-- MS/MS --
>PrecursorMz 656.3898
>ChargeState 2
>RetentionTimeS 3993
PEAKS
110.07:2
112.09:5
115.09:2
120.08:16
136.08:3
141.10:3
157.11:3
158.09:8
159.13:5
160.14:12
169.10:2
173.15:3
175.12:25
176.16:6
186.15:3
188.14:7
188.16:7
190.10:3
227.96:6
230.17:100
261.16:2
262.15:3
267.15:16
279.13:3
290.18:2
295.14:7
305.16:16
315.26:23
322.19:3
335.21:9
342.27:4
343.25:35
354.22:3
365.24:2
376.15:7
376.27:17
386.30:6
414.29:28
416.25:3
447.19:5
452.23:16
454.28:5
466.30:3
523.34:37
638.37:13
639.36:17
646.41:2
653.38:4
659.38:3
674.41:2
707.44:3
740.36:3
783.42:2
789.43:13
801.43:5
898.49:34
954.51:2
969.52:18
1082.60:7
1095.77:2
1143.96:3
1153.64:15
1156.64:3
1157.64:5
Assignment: (tmt)-IAPYDFK(tmt) (very strong)
Mods: a TMT 6/10/11-plex tag on the N-terminus and a TMT 6/10/11-plex tag on K7 | Monoisotopic mass: 1310.7640 Da | Matched intensity: 58% | Organism: Drosophila melanogaster | Measured neutral mass: 1310.765 Da | Order not shown by the fragments: none
Fragment annotation:
imm. F 120.08
imm. Y 136.08
intact tag 230.17
a1+ 315.26
b1+ 343.25
internal-PYD 376.15
y1+ 376.27
a2+ 386.30
b2+ 414.29
internal-APYD 447.19
y2+ 523.34
y3+ 638.37
a4+ 646.41
b4+ 674.41
y4-H2O+ 783.42
b5+ 789.43
y4+ 801.43
y5+ 898.49
y6+ 969.52

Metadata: The sample comes from Drosophila melanogaster. Recorded for this sample: material: embryos; time: 18-24 h after egg laying; extract: anti-HA immunoprecipitation; mixed conditions: BRWD3-HA IP and Oregon-R control IP, 3 replicates each. Proteolytic enzyme: trypsin. Spectra were recorded on Orbitrap Fusion using HCD fragmentation.